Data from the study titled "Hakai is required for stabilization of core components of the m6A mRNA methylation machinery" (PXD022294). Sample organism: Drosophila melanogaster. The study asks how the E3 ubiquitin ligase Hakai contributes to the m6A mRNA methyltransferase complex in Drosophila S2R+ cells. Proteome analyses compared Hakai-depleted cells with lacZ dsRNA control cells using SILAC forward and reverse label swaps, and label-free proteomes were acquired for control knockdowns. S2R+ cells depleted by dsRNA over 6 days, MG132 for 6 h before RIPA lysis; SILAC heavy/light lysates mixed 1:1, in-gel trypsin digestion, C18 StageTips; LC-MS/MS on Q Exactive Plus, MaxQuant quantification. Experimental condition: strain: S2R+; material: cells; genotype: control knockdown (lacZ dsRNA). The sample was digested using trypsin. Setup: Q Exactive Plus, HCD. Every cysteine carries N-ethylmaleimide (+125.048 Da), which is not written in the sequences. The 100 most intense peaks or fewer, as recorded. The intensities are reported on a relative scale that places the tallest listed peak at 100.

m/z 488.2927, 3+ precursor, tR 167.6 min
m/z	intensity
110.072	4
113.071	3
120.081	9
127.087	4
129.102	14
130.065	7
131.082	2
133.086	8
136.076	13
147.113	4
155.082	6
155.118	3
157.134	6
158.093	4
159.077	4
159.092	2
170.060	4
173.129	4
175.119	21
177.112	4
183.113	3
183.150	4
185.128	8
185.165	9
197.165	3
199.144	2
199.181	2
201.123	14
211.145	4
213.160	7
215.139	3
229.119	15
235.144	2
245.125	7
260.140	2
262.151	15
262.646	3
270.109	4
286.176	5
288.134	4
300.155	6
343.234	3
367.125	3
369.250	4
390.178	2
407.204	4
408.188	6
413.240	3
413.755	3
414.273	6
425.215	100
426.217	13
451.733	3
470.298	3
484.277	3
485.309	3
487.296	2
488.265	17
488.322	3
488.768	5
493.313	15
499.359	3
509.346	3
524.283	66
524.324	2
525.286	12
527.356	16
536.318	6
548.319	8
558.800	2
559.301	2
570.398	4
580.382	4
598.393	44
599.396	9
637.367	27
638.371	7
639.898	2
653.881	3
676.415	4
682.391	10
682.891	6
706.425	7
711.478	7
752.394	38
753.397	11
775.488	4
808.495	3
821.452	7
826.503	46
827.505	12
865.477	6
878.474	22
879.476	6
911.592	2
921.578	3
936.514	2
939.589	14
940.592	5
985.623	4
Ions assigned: y1 = 175.119 | y2 = 262.151 | y3 = 425.215 | y4 = 524.283 | y4(2+) = 262.646 | y5 = 637.367 | y6 = 752.394 | y7 = 865.477 | y8 = 936.514 | b3 = 343.234 | b4 = 414.273 | b5 = 527.356 | b6 = 598.393 | b7 = 711.478 | b8 = 826.503 | b8(2+) = 413.755 | b9 = 939.589 | b9(2+) = 470.298 | y1-NH3 = 158.093 | y2-NH3 = 245.125 | y3-H2O = 407.204 | y3-NH3 = 408.188 | b5-H2O = 509.346 | b6-H2O = 580.382 | b8-H2O = 808.495 | b9-H2O = 921.578 | a5 = 499.359 | a6 = 570.398 | a9 = 911.592 | int LA-CO = 157.134 | int LA = 185.128 | int LV-CO = 185.165 | int LD-CO = 201.123 | int LV = 213.160 | int TL = 215.139 | int LD = 229.119 | int TLA = 286.176 | int ALD = 300.155 | int LALA = 369.250 | int LALD = 413.240 | imm. Y = 136.076 | y3 iso1 = 426.217 | y4 iso1 = 525.286 | b6 iso1 = 599.396 | y5 iso1 = 638.371 | y6 iso1 = 753.397 | b8 iso1 = 827.505 | b9 iso1 = 940.592
Candidate: KTLALALDLVYSR, probability 99%
Modifications: none; Formula: C67H115N17O19; Theoretical neutral mass: 1461.8555 Da; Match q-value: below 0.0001; Source protein: Coatomer subunit beta (betaCOP, P45437); Position in protein: 337-349; Organism: Drosophila melanogaster